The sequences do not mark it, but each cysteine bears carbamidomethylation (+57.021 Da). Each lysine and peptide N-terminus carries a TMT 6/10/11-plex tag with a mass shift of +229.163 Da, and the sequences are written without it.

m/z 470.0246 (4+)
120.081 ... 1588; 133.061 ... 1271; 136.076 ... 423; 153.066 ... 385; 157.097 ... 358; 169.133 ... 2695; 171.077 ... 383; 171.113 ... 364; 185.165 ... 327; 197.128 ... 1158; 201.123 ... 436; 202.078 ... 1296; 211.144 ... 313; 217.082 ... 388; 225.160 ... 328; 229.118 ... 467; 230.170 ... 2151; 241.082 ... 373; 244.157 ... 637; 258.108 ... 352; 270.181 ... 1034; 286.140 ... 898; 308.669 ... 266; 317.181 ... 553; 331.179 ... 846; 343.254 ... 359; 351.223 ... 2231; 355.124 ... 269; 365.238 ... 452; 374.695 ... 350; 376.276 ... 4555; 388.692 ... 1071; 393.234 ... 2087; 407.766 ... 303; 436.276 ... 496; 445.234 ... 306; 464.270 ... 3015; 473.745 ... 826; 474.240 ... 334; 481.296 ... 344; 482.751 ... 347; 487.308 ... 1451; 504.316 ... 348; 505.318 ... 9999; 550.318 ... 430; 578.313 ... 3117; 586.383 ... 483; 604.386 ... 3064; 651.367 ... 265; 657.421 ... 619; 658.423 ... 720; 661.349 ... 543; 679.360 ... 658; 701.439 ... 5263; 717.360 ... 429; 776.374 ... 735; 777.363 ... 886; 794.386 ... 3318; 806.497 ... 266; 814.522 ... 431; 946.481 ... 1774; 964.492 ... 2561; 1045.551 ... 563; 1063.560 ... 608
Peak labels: y(1) +K = 376.276, y(2) +E = 505.318, y(3) +V = 604.386, y(4) +P = 701.439, y(4) 2+ = 351.223, y(5) +L = 814.522, y(5) 2+ = 407.766, b(1) +Y = 393.234, b(2) +A = 464.270, b(3) +N = 578.313, b(4) +T = 679.360, b(5) +D = 794.386, b(7) +LG = 964.492, b(8) +V = 1063.560, y(2)-H2O = 487.308, y(2)-H2O 2+ = 244.157, b(4)-H2O = 661.349, b(5)-H2O = 776.374, b(5)-NH3 = 777.363, b(7)-H2O = 946.481, b(8)-H2O = 1045.551, a(1) = 365.238, a(2) = 436.276, a(3) = 550.318, a(4) = 651.367, int. GV = 157.097, int. PV-CO = 169.133, int. LG = 171.113, int. PV = 197.128, int. DL-CO = 201.123, int. LP = 211.144, int. TD = 217.082, int. DL = 229.118, int. LGV = 270.181, int. DLG = 286.140, Imm-Y = 136.076, whole tag = 230.170
Hits:
- YANTDLGVLPVEK | near certain, 99%
Modified residues: only the fixed ones | Monoisotopic mass: 1876.0712 Da | Precursor mass error: -1.0 ppm | Explained intensity: 80% | Backbone bonds with an ion: 11 of 12 | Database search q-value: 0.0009 | Observed mass: 1876.069 Da | Peptide ends: one end was not made by the enzyme | Residues whose order the peaks leave open: L6-G7

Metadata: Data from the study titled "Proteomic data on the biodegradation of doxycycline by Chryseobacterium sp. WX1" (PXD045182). The biological source of the sample is Chryseobacterium sp. P567. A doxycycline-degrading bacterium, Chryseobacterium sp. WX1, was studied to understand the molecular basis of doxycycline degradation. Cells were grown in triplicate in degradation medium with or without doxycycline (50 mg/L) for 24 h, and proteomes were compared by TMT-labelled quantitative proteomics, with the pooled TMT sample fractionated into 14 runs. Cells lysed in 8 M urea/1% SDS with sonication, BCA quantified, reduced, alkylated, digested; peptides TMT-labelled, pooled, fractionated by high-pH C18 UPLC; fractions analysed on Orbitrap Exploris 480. Conditions of this sample: strain: WX1; material: cells; time: 24 h; medium: doxycycline degradation medium. The digestion used trypsin. Acquisition: HCD on Orbitrap Exploris 480.